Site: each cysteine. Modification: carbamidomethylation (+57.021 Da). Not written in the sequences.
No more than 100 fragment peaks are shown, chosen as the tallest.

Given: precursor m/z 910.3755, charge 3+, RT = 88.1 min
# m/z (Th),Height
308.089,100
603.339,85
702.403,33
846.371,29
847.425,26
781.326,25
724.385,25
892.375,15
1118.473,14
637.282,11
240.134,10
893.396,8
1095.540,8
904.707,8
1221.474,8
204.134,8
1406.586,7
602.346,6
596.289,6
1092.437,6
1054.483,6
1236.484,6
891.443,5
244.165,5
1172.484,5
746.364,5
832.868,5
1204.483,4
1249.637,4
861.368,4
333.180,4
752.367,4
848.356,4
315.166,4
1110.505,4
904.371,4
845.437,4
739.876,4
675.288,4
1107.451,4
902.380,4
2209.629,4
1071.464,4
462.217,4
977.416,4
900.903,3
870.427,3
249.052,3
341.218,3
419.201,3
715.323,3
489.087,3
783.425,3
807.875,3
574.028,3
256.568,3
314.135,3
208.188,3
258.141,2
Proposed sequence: EKEEAM[Oxidation]ETTEEGKEDEEEQEEGK 0.90
PTMs: oxidation on M6 | Mass error: +0.7 ppm | Share of listed intensity explained: 15% | Cleavages seen: 11 of 22 | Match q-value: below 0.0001 | Protein: SWI/SNF complex subunit SMARCC1 isoform X1 (smarcc1a, F1Q9K1) | Species: Danio rerio | Precursor neutral mass: 2728.105 Da
Assignments: {"y2": 204.13, "y3": 333.18, "y4": 462.22, "y7": 848.36, "y8": 977.42, "y9": 1092.44, "y10": 1221.47, "y11++": 675.29, "y12": 1406.59, "y19++": 1107.45, "y21++": 1236.48, "b2": 258.14, "y3-H2O": 315.17, "y21-CH4SO++": 1204.48, "b2-H2O": 240.13, "prec-H2O+++": 904.37, "prec-NH3+++": 904.71}

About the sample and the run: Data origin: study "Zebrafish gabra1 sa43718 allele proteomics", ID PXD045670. Organism of origin: Danio rerio. Sample details: material: whole brain homogenate. The protease here was trypsin. Instrument: Q Exactive.